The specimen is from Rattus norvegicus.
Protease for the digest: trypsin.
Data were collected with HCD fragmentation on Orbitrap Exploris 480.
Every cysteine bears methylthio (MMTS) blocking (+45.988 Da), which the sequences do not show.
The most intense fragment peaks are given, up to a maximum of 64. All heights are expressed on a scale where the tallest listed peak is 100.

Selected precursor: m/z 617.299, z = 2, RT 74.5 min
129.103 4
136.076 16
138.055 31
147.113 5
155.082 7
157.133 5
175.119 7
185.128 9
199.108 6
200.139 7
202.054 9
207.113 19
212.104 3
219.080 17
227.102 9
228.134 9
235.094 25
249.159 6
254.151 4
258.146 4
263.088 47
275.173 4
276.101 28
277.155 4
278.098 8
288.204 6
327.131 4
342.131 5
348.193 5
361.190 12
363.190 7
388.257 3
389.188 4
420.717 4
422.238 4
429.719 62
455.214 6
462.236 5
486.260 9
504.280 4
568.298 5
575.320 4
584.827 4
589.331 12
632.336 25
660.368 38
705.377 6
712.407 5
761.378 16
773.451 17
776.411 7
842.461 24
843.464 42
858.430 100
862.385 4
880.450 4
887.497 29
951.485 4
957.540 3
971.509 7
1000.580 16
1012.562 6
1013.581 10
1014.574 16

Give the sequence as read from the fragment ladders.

The neutral mass calculated from the precursor m/z 617.299 and charge 2+ is 1232.583 Da.

y series | from C-terminus | start H2O + H+ (19.018):
y1 175.119: +156.101 = R
y2 288.204: +113.085 = L/I
y4 504.280: +216.076 = possibly D + T, or E + S
y5 575.320: +71.040 = A
y6 632.336: +57.016 = G
y7 761.378: +129.042 = E
y8 858.430: +97.052 = P
y9 971.509: +113.079 = L/I
Intact peptide (MH+) less the final y ion: 262.08 = possibly C(+45.99) + L/I, or D + F, or D + M(+15.99), or M + M

That gives [262.08 Da]LPEGA[216.076 Da]LR; these steps do not settle the rest. L = Leu or Ile.

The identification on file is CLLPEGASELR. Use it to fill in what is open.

C(mmts)L accounts for the 262.08 gap (calc. 262.081).
SE accounts for the 216.076 gap (calc. 216.075).
Calculated mass 1232.589 Da; observed 1232.583 Da.

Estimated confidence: 90%
Fragment matches: 858.430 (y8+); 429.719 (y8++); 263.088 (b2+); 632.336 (y6+); 235.094 (a2+); 761.378 (y7+); 486.260 (y9++); 175.119 (y1+); 971.509 (y9+); 455.214 (b4-H2O+); 288.204 (y2+); 420.717 (y8-H2O++); 575.320 (y5+); 504.280 (y4+)
Apparently also in the isolation window: AM(ox)GLPEDLIQK [z=2] - 147.113 (y1+); 219.080 (b2+); 275.173 (y2+); 276.101 (b3+); 388.257 (y3+); 389.188 (b4+); 842.461 (y7+); 1012.562 (y9+)